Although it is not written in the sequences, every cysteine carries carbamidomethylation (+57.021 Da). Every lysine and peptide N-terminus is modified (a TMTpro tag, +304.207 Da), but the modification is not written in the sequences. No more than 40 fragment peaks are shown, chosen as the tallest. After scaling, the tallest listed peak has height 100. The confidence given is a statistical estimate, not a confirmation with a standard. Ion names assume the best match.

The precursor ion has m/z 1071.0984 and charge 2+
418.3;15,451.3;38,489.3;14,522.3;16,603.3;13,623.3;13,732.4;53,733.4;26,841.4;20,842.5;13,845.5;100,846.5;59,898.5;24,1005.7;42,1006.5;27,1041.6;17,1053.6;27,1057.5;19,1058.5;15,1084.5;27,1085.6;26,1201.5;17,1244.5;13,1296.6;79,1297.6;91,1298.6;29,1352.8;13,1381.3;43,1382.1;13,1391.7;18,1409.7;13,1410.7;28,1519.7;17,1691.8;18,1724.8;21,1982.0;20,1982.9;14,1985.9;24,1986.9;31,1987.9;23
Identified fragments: 451.3 = y1, 522.3 = y2, 623.3 = y3, 898.5 = y5, 1084.5 = y6, 1296.6 = y8, 1409.7 = y9, 418.3 = b1, 489.3 = b2, 603.3 = b3, 732.4 = b4, 845.5 = b5, 1057.5 = b7, 1391.7 = y9-H2O, 846.5 = b5 13C, 1058.5 = b7 13C
Hits:
1. LANELPDWFQTAK	99%
Chemical formula: C87[13C]14H155N19[15N]4O27
Mass error: +0.4 ppm
Share of listed intensity explained: 46%
Organism: Homo sapiens
Neutral mass: 2140.182 Da

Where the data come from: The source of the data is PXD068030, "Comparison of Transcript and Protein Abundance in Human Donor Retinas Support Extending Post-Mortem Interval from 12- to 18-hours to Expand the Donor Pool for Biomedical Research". The material is from Homo sapiens. Sample details: material: retina (macular punch inferior to fovea); mixed in multiplex: post-mortem interval 12 h and 18 h, 7 donors; fraction: high pH fraction 31% acetonitrile. enzyme=trypsin. Spectra from Orbitrap Eclipse, fragmentation method CID. MS2 resolution: low (0.5 m/z tolerance).